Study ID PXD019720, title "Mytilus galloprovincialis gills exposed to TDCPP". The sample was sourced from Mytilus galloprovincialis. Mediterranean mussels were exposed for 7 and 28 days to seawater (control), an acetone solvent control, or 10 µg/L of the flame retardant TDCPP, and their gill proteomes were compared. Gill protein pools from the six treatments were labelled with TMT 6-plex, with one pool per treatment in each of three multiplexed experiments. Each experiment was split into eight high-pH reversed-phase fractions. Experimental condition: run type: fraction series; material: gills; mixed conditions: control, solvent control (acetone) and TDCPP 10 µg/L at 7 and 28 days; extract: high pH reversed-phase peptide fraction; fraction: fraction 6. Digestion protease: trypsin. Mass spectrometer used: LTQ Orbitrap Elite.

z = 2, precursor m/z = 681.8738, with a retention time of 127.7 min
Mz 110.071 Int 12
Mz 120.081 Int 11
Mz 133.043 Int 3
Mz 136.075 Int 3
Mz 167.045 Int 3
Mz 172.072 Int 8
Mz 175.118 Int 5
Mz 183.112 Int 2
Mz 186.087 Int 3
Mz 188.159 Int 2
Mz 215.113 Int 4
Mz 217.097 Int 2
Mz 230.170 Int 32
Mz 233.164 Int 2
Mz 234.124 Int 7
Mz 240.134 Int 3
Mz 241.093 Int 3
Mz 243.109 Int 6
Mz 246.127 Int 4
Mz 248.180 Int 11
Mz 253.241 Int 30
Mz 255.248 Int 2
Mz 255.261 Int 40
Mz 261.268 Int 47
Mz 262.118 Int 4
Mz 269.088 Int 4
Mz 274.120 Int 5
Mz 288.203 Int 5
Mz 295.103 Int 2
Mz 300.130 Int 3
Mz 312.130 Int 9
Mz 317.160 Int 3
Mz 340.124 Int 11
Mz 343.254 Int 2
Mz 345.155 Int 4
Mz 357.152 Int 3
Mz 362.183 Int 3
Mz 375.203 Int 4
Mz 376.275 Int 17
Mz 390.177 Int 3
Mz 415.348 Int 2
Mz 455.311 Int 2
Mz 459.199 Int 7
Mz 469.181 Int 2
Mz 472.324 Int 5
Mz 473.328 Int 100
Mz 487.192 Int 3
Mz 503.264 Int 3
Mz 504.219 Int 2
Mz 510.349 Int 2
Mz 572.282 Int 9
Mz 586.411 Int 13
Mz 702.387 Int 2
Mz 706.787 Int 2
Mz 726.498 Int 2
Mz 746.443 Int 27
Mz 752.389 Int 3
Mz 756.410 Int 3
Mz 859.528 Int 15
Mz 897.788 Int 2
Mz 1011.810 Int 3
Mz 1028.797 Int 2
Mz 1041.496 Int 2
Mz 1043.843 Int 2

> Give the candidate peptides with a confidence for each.
GGGANFLC(cam)LPK(tmt) (0.99)

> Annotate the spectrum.
120.081 [Imm-F], 133.043 [Imm-C(cam)], 172.072 [b3], 186.087 [internal GGA], 215.113 [a4], 230.170 [cleaved tag], 243.109 [b4], 300.130 [internal GGAN], 340.124 [b5-NH3], 357.152 [b5], 375.203 [internal NFL], 376.275 [y1], 390.177 [internal GANF], 473.328 [y2], 487.192 [b6-NH3], 504.219 [b6], 586.411 [y3], 746.443 [y4], 859.528 [y5]

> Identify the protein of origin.
Short-chain collagen C4-like (MGAL_10B013661, A0A8B6FC70), residues 101 to 111 (shared; other genes: 1).

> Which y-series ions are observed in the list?
y1, y2, y3, y4 and y5.

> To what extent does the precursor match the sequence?
The computed m/z is 681.8737; the error is therefore +0.1 ppm.